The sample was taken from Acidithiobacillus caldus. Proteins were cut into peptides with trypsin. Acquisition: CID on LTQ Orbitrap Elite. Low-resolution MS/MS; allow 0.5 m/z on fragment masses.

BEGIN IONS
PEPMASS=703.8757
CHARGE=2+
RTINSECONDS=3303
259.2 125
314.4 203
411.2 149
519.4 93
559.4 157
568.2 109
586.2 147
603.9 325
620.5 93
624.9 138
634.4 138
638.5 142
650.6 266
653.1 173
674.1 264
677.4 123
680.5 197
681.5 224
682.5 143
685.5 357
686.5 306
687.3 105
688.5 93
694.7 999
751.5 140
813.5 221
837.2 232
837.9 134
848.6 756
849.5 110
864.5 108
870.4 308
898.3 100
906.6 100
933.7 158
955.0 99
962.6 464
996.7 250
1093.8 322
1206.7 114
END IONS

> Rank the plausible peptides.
{"SLIMNPMTTGLTK": 0.99}

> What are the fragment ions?
| m/z | ion |
|---|---|
| 314.4 | b3 |
| 519.4 | y5 |
| 559.4 | b5 |
| 603.9 | y11++ |
| 620.5 | y6 |
| 638.5 | b6-H2O |
| 694.7 | prec-H2O++ |
| 751.5 | y7 |
| 848.6 | y8 |
| 849.5 | y8 M+1 |
| 962.6 | y9 |
| 1093.8 | y10 |
| 1206.7 | y11 |

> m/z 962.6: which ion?
Ion: y9. m/z: 962.6. Corresponds to the last 9 residues (NPMTTGLTK), charge 1+.

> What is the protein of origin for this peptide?
Thiosulfate oxidation carrier complex protein SoxZ (BAE27_09550, A0A1E7YWF7), residues 26 to 38 (shared; other genes: 1).

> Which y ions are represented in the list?
y5, y6, y7, y8, y9, y10 and y11.

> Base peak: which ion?
m/z 694.7, ion prec-H2O++, the whole peptide after loss of water.